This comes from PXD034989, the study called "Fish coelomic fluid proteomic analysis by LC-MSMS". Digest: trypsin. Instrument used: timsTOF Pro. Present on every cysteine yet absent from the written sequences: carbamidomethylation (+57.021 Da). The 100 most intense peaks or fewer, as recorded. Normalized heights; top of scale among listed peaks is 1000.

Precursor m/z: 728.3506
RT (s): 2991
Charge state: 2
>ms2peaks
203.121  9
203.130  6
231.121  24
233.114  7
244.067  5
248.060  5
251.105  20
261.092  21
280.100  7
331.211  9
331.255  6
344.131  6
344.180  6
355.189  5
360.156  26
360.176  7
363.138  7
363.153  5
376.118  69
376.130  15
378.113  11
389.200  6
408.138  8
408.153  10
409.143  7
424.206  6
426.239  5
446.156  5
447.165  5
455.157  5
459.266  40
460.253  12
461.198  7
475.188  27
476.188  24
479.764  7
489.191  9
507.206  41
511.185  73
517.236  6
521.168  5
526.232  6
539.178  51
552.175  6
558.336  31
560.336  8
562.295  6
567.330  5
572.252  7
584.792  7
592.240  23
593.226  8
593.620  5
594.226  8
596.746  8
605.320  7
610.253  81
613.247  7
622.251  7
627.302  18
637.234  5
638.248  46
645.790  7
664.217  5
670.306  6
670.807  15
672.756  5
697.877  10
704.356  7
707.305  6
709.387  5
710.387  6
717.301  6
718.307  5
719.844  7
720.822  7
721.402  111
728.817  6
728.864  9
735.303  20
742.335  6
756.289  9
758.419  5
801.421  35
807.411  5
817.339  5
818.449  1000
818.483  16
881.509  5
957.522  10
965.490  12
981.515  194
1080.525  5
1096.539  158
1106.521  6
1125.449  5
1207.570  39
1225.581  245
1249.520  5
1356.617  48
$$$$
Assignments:
y3	331.21
y4	459.27
y5	558.34
y6	721.40
y7	818.45
y8	981.52
y9	1096.54
y10	1225.58
y11	1356.62
b3	360.16
b4	475.19
b5	638.25
b6	735.30
y7-NH3	801.42
y10-H2O	1207.57
y11-NH3++	670.31
b6-H2O	717.30
a2	203.12
a5	610.25
a6	707.31
parent-NH3++	719.84
int(ME)	261.09
int(MED)	376.12
int(EDY)	408.14
int(MEDY)	539.18
b6-H2O M+1	718.31
Sequences that fit: {"VMEDYPYVQGVR": 0.99}
Chemical formula: C65H98N16O20S
Calculated monoisotopic mass: 1454.6864 Da
Matched intensity: 77%
Source protein: Alpha-2-macroglobulin-like (LOC115206172, A0A673Z9L2)
Position in protein: 406-417
Measured neutral mass: 1454.687 Da
Order not fixed by the main ion series: G10-R12